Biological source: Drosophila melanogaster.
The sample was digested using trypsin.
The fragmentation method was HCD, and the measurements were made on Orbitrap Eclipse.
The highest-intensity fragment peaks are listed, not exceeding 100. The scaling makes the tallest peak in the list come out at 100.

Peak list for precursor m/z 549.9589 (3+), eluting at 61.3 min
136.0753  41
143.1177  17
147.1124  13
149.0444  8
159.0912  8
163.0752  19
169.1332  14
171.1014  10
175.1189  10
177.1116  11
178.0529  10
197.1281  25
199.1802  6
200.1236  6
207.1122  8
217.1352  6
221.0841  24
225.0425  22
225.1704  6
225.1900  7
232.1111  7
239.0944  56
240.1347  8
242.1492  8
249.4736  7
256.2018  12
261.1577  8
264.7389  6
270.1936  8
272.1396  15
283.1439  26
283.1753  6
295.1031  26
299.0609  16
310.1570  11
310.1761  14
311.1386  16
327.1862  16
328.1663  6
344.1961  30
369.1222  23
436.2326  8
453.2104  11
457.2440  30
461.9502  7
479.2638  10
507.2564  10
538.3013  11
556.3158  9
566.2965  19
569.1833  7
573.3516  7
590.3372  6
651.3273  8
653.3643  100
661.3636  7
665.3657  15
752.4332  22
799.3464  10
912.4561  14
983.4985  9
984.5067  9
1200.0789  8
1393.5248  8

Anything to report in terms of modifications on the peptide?
Yes. Modification entry: carbamidomethylation on C8.

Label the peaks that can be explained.
y1 147.1124, y2 310.1761, y3 457.2440, y4 556.3158, y5 653.3643, y5^2 327.1862, y6 752.4332, y7 912.4561, y8 983.4985, b2 311.1386, b5 566.2965, b6 665.3657, y4-18 538.3013, a2 283.1439, internal-AAV 242.1492, internal-PVF 344.1961, internal-PVFY 507.2564, imm. Y 136.0753, y8 isotope 984.5067

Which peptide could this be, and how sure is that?
1) YFIAAVAC[Carbamidomethyl]VPVFYK - 99%

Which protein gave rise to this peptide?
Reduction of Rh1, isoform A (roh, Q0E8X7), residues 43 to 56.

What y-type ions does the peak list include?
y1, y2, y3, y4, y5, y6, y7 and y8.

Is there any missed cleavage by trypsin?
None present.

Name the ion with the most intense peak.
m/z 653.3643 represents y5, namely the last 5 residues (PVFYK), charge 1+.